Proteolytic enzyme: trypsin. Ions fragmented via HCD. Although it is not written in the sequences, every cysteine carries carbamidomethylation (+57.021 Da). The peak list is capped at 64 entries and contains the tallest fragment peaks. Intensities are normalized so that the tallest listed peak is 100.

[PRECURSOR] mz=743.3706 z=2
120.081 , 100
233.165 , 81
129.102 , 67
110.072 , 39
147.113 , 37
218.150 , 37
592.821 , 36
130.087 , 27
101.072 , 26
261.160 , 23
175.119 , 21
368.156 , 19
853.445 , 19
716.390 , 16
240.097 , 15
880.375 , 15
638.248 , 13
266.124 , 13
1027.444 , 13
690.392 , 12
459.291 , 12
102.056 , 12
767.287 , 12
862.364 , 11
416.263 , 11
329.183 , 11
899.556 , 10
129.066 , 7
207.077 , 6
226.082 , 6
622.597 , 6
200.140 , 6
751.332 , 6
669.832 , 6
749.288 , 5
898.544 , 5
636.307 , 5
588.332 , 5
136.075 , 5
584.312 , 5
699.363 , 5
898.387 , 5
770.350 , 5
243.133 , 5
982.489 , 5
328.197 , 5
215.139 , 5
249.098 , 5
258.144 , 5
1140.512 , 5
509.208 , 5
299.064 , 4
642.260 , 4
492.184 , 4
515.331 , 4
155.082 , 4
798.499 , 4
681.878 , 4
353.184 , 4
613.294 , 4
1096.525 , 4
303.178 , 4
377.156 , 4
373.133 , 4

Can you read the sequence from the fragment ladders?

Converting the precursor at m/z 743.3706 (2+) to neutral mass gives 1484.727 Da.

y ions, from the C-terminus, starting at water plus a proton (19.018):
y1 147.113: +128.095 = K
y2 218.150: +71.037 = A
y4 459.291: +241.141 = a gap consistent with L/I + Q
y5 588.332: +129.041 = maybe E
y6 716.390: +128.058 = Q
y7 853.445: +137.055 = H
y8 982.489: +129.044 = E
y9 1096.525: +114.036 = N
MH+ exceeds the last y ion by 389.21, corresponding to a gap, not read here

From a start of one proton (1.007), the b ions read from the N-terminal end:
b2 261.160: +260.153 = a gap consistent with F + L/I
b(n) 770.350: +509.190 = a gap, not read here
b(n) 1027.444: +257.094 = a gap consistent with C(+57.02) + P, or E + Q
b(n) 1140.512: +113.068 = L/I
What remains between the final b ion and the whole peptide (MH+, less water)? 327.21 = a gap, not read here

Given the precursor mass, the b ion at 261.160 and the y ion at 1096.525 break bonds that are 129.06 apart: E
Given the precursor mass, the b ion at 1140.512 and the y ion at 218.150 break bonds that are 128.08 apart: Q

From these steps alone: [260.153 Da]ENEHQ[129.041 Da]LQAK. L = Leu or Ile.

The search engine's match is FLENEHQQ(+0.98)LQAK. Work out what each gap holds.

The gap of 260.153 is FL, calculated 260.152.
The gap of 129.041 is Q(+0.98), calculated 129.043.
The whole peptide comes to 1484.726 Da, against 1484.727 measured.

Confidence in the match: 99%
What each peak is: 101.072 is imm. Q; 102.056 is imm. E; 110.072 is imm. H; 120.081 is imm. F; 129.102 is y1-H2O; 130.087 is y1-NH3; 147.113 is y1; 200.140 is y2-H2O; 215.139 is int LE-CO; 218.150 is y2; 233.165 is a2; 243.133 is int LE; 261.160 is b2; 266.124 is int HQ; 328.197 is y3-H2O; 329.183 is y3-NH3; 373.133 is int ENE; 377.156 is b6-NH3^2; 459.291 is y4; 509.208 is int NEHQ; 588.332 is y5; 613.294 is y10^2; 669.832 is y11^2; 699.363 is y6-NH3; 716.390 is y6; 770.350 is b6; 853.445 is y7; 982.489 is y8; 1027.444 is b8; 1096.525 is y9; 1140.512 is b9